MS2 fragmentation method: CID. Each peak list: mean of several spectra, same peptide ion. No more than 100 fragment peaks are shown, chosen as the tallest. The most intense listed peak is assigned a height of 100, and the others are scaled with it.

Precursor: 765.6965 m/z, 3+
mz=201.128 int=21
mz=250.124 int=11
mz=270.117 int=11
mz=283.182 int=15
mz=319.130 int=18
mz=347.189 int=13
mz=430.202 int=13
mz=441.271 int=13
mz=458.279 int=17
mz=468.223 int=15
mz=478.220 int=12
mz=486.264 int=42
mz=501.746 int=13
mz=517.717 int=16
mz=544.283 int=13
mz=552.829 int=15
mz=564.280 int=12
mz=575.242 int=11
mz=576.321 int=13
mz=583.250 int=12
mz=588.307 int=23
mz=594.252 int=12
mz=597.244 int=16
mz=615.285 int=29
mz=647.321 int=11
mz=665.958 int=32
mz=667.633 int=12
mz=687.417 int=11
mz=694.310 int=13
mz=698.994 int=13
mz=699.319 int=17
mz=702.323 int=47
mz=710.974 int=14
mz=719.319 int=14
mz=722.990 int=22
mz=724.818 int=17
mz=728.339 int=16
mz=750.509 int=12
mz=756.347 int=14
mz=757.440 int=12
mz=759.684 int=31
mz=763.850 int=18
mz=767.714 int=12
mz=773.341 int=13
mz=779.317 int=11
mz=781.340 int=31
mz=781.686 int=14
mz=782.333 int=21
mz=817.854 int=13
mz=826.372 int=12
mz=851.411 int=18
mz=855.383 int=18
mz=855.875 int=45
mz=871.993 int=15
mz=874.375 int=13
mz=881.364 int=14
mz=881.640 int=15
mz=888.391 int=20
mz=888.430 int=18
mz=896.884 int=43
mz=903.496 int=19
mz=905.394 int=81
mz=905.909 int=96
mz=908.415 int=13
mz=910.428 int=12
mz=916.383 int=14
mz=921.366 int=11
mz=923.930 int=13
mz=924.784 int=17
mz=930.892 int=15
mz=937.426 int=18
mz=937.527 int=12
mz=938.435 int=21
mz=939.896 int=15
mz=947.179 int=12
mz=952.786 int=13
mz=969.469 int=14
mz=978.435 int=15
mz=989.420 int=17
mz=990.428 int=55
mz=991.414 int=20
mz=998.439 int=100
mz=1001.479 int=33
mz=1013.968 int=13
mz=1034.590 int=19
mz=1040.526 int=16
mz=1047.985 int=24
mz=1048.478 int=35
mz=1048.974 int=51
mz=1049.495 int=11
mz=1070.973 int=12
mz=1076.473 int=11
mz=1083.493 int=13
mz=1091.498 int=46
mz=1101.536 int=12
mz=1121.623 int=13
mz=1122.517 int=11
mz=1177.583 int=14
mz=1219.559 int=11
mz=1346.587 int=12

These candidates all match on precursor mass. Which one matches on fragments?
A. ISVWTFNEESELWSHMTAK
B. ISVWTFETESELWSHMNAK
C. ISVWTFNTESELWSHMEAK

ISVWTFNTESELWSHMEAK, option C. b and y ion matches: 7 for A, 7 for B and 14 for C.

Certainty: 99%
Peak annotations: 347.189 is y3+ | 478.220 is y4+ | 615.285 is y5+ | 702.323 is y6+ | 888.391 is y7+ | 1001.479 is y8+ | 1346.587 is y11+ | 781.340 is y13++ | 905.394 is y15++ | 998.439 is y16++ | 665.958 is y16+++ | 1047.985 is y17++ | 698.994 is y17+++ | 1091.498 is y18++ | 201.128 is b2+ | 486.264 is b4+ | 896.884 is y15-NH3++ | 989.420 is y16-H2O++ | 759.684 is prec-H2O+++ | 699.319 is y17+++ isotope | 905.909 is y15++ isotope | 1048.478 is y17++ isotope | 1048.974 is y17++ 2nd isotope